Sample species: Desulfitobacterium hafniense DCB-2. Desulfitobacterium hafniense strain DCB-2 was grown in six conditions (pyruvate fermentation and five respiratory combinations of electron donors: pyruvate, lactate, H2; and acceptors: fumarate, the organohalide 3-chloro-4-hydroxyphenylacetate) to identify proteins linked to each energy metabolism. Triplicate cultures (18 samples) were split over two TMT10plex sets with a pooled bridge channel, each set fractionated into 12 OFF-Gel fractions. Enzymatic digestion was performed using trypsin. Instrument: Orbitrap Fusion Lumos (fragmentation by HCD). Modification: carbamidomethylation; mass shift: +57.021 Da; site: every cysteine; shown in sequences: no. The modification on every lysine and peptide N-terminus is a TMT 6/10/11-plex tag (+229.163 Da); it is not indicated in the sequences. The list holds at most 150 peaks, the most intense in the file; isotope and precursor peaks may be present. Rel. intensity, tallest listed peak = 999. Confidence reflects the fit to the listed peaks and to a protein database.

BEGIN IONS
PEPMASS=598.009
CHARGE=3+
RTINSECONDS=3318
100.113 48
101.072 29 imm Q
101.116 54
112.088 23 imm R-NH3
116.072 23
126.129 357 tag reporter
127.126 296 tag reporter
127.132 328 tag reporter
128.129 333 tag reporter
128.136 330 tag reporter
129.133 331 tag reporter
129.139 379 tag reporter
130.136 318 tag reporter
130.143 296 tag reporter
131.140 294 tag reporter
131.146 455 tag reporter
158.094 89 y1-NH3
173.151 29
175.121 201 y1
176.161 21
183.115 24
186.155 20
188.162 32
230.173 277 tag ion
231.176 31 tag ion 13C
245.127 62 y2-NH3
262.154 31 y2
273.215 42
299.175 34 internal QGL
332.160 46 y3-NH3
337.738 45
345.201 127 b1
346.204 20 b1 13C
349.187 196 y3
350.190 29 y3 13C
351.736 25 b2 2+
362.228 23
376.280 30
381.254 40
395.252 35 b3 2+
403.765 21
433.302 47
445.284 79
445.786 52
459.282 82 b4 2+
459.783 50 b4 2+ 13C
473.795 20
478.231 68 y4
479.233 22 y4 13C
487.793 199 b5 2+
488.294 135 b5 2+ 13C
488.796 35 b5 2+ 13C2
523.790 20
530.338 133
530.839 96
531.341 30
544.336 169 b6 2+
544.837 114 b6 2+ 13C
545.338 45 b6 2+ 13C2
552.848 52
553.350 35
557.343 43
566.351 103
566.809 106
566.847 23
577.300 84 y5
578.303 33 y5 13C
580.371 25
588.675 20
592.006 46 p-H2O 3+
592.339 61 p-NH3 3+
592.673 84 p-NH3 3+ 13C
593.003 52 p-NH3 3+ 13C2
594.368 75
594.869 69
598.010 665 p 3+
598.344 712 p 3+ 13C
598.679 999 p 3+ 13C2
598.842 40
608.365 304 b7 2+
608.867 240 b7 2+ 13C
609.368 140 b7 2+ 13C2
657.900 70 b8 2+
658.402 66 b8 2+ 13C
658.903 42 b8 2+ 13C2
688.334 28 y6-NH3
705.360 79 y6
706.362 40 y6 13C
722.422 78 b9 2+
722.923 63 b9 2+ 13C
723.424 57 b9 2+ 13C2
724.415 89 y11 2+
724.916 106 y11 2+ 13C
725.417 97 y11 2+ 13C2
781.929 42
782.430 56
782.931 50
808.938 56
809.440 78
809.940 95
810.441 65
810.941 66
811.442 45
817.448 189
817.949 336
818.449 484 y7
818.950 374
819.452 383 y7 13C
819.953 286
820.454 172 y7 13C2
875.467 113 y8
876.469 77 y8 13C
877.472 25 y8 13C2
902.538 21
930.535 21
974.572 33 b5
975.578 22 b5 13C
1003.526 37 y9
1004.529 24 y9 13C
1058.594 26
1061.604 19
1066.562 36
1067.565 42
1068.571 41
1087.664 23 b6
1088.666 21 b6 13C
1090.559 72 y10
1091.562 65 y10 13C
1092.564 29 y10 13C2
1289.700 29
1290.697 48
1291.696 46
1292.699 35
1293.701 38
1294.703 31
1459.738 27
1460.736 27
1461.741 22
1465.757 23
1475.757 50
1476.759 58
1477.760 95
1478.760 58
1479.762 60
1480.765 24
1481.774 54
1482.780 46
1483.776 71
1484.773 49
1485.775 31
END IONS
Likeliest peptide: DKSQGLQVESSR
Est. probability: 99%
Competing matches: none
PTMs: only the fixed ones | Formula: C69[13C]8H132N20[15N]2O26 | Calculated mass: 1790.9892 Da | Intensity explained: 73% | Bond coverage: 11 of 11 | Observed mass: 1791.005 Da